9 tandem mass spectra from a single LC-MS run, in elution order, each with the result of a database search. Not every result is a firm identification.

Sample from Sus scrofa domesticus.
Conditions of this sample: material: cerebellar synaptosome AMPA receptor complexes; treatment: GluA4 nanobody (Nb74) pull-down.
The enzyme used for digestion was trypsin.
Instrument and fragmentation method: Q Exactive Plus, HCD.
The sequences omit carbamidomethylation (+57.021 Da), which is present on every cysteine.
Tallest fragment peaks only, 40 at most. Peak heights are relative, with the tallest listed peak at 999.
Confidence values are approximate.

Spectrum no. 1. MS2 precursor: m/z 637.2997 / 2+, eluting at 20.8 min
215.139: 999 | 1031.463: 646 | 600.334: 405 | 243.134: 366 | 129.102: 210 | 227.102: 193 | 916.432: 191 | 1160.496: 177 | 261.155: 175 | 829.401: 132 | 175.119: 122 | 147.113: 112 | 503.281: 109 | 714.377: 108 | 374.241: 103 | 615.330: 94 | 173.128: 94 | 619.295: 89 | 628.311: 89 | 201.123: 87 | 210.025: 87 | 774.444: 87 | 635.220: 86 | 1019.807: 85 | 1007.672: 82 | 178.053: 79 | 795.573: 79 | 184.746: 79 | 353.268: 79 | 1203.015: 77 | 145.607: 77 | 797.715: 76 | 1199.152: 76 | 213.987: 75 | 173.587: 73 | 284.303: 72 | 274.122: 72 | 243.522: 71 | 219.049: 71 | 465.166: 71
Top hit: LEDSDNPELNK (firm)
Fragment assignments: 147.113 -> y1 +K | 261.155 -> y2 +N | 374.241 -> y3 +L | 503.281 -> y4 +E | 600.334 -> y5 +P | 714.377 -> y6 +N | 829.401 -> y7 +D | 916.432 -> y8 +S | 1031.463 -> y9 +D | 1160.496 -> y10 +E | 243.134 -> b2 +LE | 129.102 -> y1-H2O | 215.139 -> a2 | 227.102 -> PE internal

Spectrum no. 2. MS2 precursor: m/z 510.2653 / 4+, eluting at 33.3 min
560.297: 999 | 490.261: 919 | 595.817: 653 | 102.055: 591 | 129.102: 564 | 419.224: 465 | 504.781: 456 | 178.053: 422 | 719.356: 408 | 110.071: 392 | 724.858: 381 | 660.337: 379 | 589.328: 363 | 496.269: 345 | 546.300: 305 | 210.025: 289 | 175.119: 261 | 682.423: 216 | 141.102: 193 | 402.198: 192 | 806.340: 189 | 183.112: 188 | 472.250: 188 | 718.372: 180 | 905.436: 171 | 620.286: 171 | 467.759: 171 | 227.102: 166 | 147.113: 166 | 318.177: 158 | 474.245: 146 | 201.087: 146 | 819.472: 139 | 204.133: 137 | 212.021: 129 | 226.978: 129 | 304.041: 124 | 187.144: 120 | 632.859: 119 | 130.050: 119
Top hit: VRVEVVHDGQAEEVATNGK isolated at M+1 (firm)
Fragment assignments: 147.113 -> y1 +K | 204.133 -> y2 +G | 318.177 -> y3 +N | 419.224 -> y4 +T | 490.261 -> y5 +A | 589.328 -> y6 +V | 718.372 -> y7 +E | 682.423 -> b6 | 467.759 -> b8++ +HD | 496.269 -> b9++ +G | 560.297 -> b10++ +Q | 595.817 -> b11++ +A | 660.337 -> b12++ +E | 724.858 -> b13++ +E | 129.102 -> y1-H2O | 402.198 -> y4-NH3 | 472.250 -> y5-H2O | 201.087 -> AE internal | 102.055 -> imm E | 110.071 -> imm H

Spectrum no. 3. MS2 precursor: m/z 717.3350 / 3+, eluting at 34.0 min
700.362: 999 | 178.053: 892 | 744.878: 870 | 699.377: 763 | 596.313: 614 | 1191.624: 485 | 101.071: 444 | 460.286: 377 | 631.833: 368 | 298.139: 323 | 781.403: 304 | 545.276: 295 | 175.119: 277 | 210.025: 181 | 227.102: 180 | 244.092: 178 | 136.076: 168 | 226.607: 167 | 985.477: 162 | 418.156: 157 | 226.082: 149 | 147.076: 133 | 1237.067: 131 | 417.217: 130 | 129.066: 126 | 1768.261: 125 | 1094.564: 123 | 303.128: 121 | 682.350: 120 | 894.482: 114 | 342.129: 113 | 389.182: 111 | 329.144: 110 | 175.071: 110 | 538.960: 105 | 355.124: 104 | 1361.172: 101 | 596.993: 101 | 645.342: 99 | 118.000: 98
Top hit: SSQDQDPEAPAELHVQGQGR isolated at M+1 (firm)
Fragment assignments: 175.119 -> y1 +R | 417.217 -> y4 +GQG | 545.276 -> y5 +Q | 781.403 -> y7 +HV | 894.482 -> y8 +L | 1094.564 -> y10 +AE | 1191.624 -> y11 +P | 596.313 -> y11++ | 631.833 -> y12++ +A | 744.878 -> y14++ +PE | 175.071 -> b2 +SS | 303.128 -> b3 +Q | 418.156 -> b4 +D | 147.076 -> a2 | 298.139 -> PEA internal | 342.129 -> DPE internal | 101.071 -> imm Q

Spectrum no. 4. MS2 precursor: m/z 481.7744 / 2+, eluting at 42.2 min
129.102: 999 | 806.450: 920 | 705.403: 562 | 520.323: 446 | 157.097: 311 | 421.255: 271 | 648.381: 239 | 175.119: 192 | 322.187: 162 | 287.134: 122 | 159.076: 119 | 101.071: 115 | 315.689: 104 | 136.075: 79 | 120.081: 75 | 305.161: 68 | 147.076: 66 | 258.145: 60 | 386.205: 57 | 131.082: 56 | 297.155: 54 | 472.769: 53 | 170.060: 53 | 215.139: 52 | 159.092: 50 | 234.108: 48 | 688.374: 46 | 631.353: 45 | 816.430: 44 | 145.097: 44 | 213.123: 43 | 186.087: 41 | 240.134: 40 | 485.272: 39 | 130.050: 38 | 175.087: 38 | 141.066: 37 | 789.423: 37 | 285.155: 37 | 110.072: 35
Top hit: GVTGQVVFR (firm)
Fragment assignments: 175.119 -> y1 +R | 322.187 -> y2 +F | 421.255 -> y3 +V | 520.323 -> y4 +V | 648.381 -> y5 +Q | 705.403 -> y6 +G | 806.450 -> y7 +T | 157.097 -> b2 +GV | 258.145 -> b3 +T | 305.161 -> y2-NH3 | 631.353 -> y5-NH3 | 688.374 -> y6-NH3 | 789.423 -> y7-NH3 | 240.134 -> b3-H2O | 297.155 -> b4-H2O | 129.102 -> a2 | 472.769 -> precursor-H2O++ | 131.082 -> TG-CO internal | 141.066 -> TG-H2O internal | 159.076 -> TG internal | 186.087 -> GQ internal | 285.155 -> GQV internal | 287.134 -> TGQ internal | 386.205 -> VTGQ internal | 101.071 -> imm Q | 120.081 -> imm F

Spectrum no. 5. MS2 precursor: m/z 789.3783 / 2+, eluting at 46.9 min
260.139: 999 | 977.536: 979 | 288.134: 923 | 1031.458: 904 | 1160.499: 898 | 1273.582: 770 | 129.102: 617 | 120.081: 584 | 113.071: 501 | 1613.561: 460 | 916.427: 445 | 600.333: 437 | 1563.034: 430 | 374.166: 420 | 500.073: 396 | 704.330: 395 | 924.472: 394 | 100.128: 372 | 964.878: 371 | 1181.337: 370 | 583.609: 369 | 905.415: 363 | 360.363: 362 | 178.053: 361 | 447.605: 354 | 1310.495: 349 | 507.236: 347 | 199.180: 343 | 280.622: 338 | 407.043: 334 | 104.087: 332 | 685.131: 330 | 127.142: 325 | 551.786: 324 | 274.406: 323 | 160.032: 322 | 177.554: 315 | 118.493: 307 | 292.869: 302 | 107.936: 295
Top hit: RFLEDSDNPELNK isolated at M+1 (tentative)
Fragment assignments: 600.333 -> y5 | 916.427 -> y8 +SDN | 1031.458 -> y9 +D | 1160.499 -> y10 +E | 1273.582 -> y11 +L | 129.102 -> y1-H2O | 120.081 -> imm F

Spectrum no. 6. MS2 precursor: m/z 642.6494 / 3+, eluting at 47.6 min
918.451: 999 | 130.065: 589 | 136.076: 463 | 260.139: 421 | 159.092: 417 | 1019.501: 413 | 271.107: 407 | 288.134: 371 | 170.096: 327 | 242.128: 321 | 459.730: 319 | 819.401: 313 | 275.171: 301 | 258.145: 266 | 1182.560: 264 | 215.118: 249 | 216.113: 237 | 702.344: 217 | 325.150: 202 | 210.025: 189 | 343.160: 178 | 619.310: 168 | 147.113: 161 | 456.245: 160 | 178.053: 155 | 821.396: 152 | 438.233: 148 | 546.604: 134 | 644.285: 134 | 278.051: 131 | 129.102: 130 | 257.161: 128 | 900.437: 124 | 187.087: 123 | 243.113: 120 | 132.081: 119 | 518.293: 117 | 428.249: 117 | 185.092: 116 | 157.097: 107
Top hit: WTPSGTLYTPSTDKDQK isolated at M+1 (firm)
Fragment assignments: 147.113 -> y1 +K | 275.171 -> y2 +Q | 518.293 -> y4 +KD | 821.396 -> y7 +STD | 918.451 -> y8 +P | 459.730 -> y8++ | 1019.501 -> y9 +T | 1182.560 -> y10 +Y | 819.401 -> y15++ | 546.604 -> y15+++ | 288.134 -> b2 +WT | 129.102 -> y1-H2O | 257.161 -> y2-H2O | 258.145 -> y2-NH3 | 187.087 -> y3-NH3++ | 900.437 -> y8-H2O | 260.139 -> a2 | 157.097 -> PS-CO internal | 185.092 -> PS internal | 343.160 -> TPSG internal | 456.245 -> PSGTL internal | 619.310 -> PSGTLY internal | 644.285 -> PSTDKD internal | 136.076 -> imm Y | 159.092 -> imm W

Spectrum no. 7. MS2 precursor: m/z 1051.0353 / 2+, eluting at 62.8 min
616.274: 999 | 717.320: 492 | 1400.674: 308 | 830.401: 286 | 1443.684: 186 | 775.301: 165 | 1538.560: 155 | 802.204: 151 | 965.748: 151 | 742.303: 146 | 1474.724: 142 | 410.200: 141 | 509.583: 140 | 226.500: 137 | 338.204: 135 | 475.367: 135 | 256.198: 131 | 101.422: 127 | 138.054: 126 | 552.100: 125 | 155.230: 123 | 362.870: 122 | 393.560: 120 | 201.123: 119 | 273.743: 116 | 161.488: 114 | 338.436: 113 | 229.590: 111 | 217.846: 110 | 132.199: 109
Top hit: LSITGSVGEN(+0.98)GRVLTPDCPK (fair)
Fragment assignments: 616.274 -> y5 | 717.320 -> y6 +T | 830.401 -> y7 +L | 1443.684 -> y13 | 201.123 -> b2 +LS

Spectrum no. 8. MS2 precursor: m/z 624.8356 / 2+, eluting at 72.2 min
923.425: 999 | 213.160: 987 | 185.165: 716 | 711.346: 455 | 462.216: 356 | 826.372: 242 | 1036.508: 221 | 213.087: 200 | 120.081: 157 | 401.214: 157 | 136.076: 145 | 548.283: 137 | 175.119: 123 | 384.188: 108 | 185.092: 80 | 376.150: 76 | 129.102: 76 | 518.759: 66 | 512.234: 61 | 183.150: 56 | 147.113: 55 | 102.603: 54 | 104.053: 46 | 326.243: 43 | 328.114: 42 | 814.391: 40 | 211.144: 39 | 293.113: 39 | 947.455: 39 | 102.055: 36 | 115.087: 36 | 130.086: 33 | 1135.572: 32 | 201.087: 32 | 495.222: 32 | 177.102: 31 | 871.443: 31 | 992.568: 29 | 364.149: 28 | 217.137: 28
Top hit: LVLPDYFPER (firm)
Fragment assignments: 175.119 -> y1 +R | 401.214 -> y3 +PE | 548.283 -> y4 +F | 711.346 -> y5 +Y | 826.372 -> y6 +D | 923.425 -> y7 +P | 462.216 -> y7++ | 1036.508 -> y8 +L | 518.759 -> y8++ | 1135.572 -> y9 +V | 213.160 -> b2 +LV | 326.243 -> b3 +L | 384.188 -> y3-NH3 | 185.165 -> a2 | 183.150 -> LP-CO internal | 185.092 -> PD-CO internal | 211.144 -> LP internal | 213.087 -> PD internal | 376.150 -> PDY internal | 102.055 -> imm E | 120.081 -> imm F | 136.076 -> imm Y

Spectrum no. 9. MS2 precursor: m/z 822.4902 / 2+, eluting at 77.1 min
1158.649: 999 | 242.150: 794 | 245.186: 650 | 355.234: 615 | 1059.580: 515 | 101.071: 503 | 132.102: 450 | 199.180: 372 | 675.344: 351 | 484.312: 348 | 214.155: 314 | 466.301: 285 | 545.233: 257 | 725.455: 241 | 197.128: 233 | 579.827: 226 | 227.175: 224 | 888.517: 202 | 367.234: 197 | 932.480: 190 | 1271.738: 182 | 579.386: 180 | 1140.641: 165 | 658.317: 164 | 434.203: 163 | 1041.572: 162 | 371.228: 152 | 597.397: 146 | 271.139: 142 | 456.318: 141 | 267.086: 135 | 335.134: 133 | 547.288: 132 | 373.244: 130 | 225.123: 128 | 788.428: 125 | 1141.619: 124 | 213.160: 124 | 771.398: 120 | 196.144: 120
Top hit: LLGTVIQYGNVIQLL (firm)
Fragment assignments: 132.102 -> y1 +L | 245.186 -> y2 +L | 373.244 -> y3 +Q | 227.175 -> b2 +LL | 484.312 -> b5 +GTV | 597.397 -> b6 +I | 725.455 -> b7 +Q | 888.517 -> b8 +Y | 1059.580 -> b10 +GN | 1158.649 -> b11 +V | 1271.738 -> b12 +I | 355.234 -> y3-H2O | 367.234 -> b4-H2O | 466.301 -> b5-H2O | 579.386 -> b6-H2O | 1041.572 -> b10-H2O | 1140.641 -> b11-H2O | 1141.619 -> b11-NH3 | 199.180 -> a2 | 456.318 -> a5 | 213.160 -> VI internal | 214.155 -> IQ-CO internal | 242.150 -> IQ internal | 271.139 -> GNV internal | 335.134 -> YGN internal | 371.228 -> LGTV internal | 434.203 -> YGNV internal | 101.071 -> imm Q